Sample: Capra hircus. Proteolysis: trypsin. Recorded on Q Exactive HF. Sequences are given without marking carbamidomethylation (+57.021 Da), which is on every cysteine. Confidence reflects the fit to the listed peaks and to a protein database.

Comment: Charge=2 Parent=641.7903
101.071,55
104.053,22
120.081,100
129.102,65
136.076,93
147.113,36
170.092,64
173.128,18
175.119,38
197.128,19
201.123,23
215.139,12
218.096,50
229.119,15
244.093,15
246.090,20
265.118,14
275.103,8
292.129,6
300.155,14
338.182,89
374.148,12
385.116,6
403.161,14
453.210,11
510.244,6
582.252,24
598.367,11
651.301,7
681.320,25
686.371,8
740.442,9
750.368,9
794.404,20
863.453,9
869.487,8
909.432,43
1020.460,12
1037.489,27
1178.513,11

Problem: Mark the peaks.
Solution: 175.119 (y1 +R); 338.182 (y2 +Y); 453.210 (y3 +D); 582.252 (y4 +E); 681.320 (y5 +V); 794.404 (y6 +L); 909.432 (y7 +D); 1037.489 (y8 +Q); 246.090 (b2 +NM); 374.148 (b3 +Q); 1020.460 (y8-NH3); 510.244 (y8-H2O++); 218.096 (a2); 201.123 (int DL-CO); 229.119 (int DL); 244.093 (int QD); 101.071 (Imm-Q); 104.053 (Imm-M); 136.076 (Imm-Y)

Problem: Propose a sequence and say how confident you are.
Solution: {"NMQDLVEDYR": "99%"}

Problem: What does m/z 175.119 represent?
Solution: The m/z 175.119 peak is y1, meaning the last residue (R), charge 1+.